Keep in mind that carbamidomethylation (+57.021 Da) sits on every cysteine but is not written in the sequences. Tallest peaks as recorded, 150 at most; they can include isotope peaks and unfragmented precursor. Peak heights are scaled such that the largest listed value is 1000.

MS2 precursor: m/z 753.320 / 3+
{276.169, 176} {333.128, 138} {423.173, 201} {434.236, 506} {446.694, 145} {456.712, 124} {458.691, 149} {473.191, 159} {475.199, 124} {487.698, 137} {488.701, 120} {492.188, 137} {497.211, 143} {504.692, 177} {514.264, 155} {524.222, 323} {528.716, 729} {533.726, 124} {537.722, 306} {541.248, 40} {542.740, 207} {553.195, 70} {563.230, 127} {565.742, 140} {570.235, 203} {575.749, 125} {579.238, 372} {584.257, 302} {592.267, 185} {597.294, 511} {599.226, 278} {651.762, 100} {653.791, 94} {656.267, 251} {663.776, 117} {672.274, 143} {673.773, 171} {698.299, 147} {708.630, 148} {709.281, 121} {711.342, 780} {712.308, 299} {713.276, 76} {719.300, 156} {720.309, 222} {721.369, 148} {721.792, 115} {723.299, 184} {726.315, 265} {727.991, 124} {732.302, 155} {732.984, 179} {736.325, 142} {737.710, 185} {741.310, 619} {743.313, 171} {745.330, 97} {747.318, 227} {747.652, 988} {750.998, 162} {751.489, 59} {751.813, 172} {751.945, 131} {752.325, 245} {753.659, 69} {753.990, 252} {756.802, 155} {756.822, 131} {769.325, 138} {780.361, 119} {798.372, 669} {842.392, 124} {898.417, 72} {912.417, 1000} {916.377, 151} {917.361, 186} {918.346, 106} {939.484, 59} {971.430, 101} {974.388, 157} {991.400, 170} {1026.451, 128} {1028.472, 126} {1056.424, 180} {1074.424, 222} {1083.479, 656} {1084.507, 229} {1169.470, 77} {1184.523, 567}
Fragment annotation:
276.169 → y2 +TR
434.236 → y4 +GT
597.294 → y5 +Y
711.342 → y6 +N
798.372 → y7 +S
912.417 → y8 +N
456.712 → y8 2+
1026.451 → y9 +N
1083.479 → y10 +G
1184.523 → y11 +T
745.330 → y14 2+ +M(ox)GT
333.128 → b3 +ANM(ox)
599.226 → b5 +HE
712.308 → b6 +L
769.325 → b7 +G
916.377 → b8 +M(ox)
458.691 → b8 2+
1074.424 → b10 +GT
537.722 → b10 2+
673.773 → b13 2+ +TGN
780.361 → y7-H2O
533.726 → y10-NH3 2+
584.257 → y11-NH3 2+
736.325 → y14-H2O 2+
1056.424 → b10-H2O
528.716 → b10-H2O 2+
579.238 → b11-H2O 2+
721.792 → b14-H2O 2+
747.318 → p-H2O 3+
747.652 → p-NH3 3+
ID: ANM(ox)HELGM(ox)GTTGNNSNYGTTR
Match confidence: 99%
PTMs: oxidation on M3 and oxidation on M8
Theoretical neutral mass: 2256.9488 Da
Share of listed intensity explained: 53%
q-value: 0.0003
Neutral mass: 2256.938 Da
Residues whose order the peaks leave open: A1-M3, H4-E5, G9-T10, G18-T19, T20-R21

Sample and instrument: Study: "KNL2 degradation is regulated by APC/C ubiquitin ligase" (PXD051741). Sample: Arabidopsis thaliana. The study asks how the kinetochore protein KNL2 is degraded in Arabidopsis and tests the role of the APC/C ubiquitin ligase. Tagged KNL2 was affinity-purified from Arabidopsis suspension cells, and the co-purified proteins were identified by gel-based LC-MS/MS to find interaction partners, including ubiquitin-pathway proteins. Sample details: extract: IgG bead affinity purification, in-gel tryptic digest. Proteolysis was carried out with trypsin. Instrument for these spectra: maXis.